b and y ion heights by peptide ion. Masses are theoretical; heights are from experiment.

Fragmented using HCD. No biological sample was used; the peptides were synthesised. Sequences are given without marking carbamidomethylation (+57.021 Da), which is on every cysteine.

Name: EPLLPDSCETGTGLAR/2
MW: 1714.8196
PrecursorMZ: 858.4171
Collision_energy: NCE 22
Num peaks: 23
175.119 2 y1
227.103 1 b2
246.156 4 y2
340.187 10 b3
359.240 1 y3
416.262 4 y4
453.271 33 b4
517.309 2 y5
550.324 1 b5
574.331 5 y6
632.285 62 y12(2+)
665.350 2 b6
675.378 6 y7
688.827 19 y13(2+)
745.369 4 y14(2+)
793.896 3 y15(2+)
804.421 3 y8
964.452 5 y9
1051.484 8 y10
1166.511 3 y11
1263.563 100 y12
1376.647 4 y13
1489.732 1 y14

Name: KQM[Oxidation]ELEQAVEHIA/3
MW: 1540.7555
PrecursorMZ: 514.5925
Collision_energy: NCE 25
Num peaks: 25
203.139 9 y2
257.161 2 b2
284.658 15 y5(2+)
320.177 13 y6(2+)
323.665 18 b5(2+)
340.198 21 y3
384.206 28 y7(2+)
388.186 45 b6(2+)
404.196 10 b3
448.727 5 y8(2+)
452.216 38 b7(2+)
469.241 60 y4
487.734 37 b8(2+)
533.239 78 b4
537.268 4 b9(2+)
568.309 81 y5
639.346 100 y6
646.323 80 b5
670.319 7 b11(2+)
726.861 6 b12(2+)
767.405 35 y7
775.365 71 b6
896.447 7 y8
903.424 20 b7
974.461 14 b8

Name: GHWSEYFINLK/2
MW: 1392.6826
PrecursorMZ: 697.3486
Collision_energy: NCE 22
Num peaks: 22
147.113 5 y1
195.088 100 b2
260.197 4 y2
374.240 11 y3
381.167 39 b3
468.199 6 b4
487.324 7 y4
510.732 2 b8(2+)
567.754 2 b9(2+)
597.242 7 b5
624.296 1 b10(2+)
634.392 8 y5
668.838 7 y10(2+)
760.305 6 b6
797.456 11 y6
907.373 6 b7
926.498 11 y7
1013.530 44 y8
1020.457 8 b8
1134.500 6 b9
1199.609 76 y9
1247.584 6 b10

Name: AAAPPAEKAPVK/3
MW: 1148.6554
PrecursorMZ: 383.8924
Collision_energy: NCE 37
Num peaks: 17
143.081 52 b2
147.113 60 y1
214.119 6 b3
246.181 17 y2
311.171 100 b4
343.234 77 y3
371.727 4 y7(2+)
404.222 6 b9(2+)
408.224 13 b5
414.271 38 y4
420.253 38 y8(2+)
479.261 35 b6
542.366 14 y5
608.304 5 b7
671.409 20 y6
742.446 33 y7
839.499 15 y8

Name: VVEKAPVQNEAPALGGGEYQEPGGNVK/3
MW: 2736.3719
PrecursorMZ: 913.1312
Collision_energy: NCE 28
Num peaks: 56
147.113 5 y1
199.144 21 b2
246.181 4 y2
286.164 1 y6(2+)
328.187 6 b3
360.224 3 y3
362.224 1 b7(2+)
414.714 1 y8(2+)
417.246 4 y4
426.253 4 b8(2+)
456.282 6 b4
474.267 5 y5
483.274 10 b9(2+)
496.246 2 y9(2+)
527.319 22 b5
547.796 29 b10(2+)
571.320 100 y6
583.314 15 b11(2+)
624.372 3 b6
631.841 5 b12(2+)
646.299 2 y13(2+)
667.359 7 b13(2+)
700.362 18 y7
702.841 7 y14(2+)
723.440 10 b7
723.901 3 b14(2+)
738.360 1 y15(2+)
752.412 3 b15(2+)
780.923 1 b16(2+)
786.886 49 y16(2+)
809.433 1 b17(2+)
822.405 5 y17(2+)
828.421 10 y8
851.499 10 b8
873.955 1 b18(2+)
965.541 3 b9
991.484 14 y9
1007.977 1 y20(2+)
1084.037 1 b21(2+)
1094.584 7 b10
1106.037 1 y22(2+)
1120.527 4 y10
1165.621 27 b11
1177.548 8 y11
1205.604 1 y24(2+)
1234.570 13 y12
1270.125 1 y25(2+)
1291.591 37 y13
1333.711 4 b13
1404.675 7 y14
1446.795 3 b14
1475.713 3 y15
1503.817 1 b15
1560.838 1 b16
1572.765 13 y16
1643.802 1 y17